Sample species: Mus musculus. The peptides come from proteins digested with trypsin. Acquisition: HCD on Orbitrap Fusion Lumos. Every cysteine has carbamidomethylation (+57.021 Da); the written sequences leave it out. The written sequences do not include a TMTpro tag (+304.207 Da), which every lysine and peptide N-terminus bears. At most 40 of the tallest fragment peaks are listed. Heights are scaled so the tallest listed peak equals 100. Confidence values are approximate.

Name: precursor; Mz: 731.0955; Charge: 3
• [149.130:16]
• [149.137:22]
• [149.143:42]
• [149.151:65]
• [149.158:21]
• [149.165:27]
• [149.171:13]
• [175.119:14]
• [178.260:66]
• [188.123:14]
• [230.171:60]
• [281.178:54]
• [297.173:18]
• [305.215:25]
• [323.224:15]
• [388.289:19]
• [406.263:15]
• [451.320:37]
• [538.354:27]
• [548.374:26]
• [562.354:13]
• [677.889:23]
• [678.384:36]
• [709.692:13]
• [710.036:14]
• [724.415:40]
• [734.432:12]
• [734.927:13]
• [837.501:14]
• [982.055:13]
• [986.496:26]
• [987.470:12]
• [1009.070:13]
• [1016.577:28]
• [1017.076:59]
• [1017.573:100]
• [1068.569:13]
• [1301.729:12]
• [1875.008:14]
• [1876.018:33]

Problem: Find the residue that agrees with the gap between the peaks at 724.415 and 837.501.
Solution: The peaks are 113.086 apart, matching leucine or isoleucine (L/I) with residue mass 113.084.

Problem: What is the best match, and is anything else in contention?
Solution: TGEKVCALGESK
Match probability: 99%

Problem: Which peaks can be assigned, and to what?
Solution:
y4: 724.415
y1: 451.320
b7²⁺ isotope: 678.384
y2: 538.354
intact tag: 305.215
b7²⁺: 677.889
b1: 406.263
y5: 837.501
y7: 1068.569
b5²⁺: 562.354
b8²⁺: 734.432

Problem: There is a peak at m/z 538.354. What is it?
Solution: That's y2 at m/z 538.354, in other words the last 2 residues (SK), charge 1+.

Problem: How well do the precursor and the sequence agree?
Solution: The m/z calculates to 731.0906, so the error is +6.7 ppm.

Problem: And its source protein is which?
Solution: WD repeat-containing protein 1 (Wdr1, O88342), residues 220 to 231.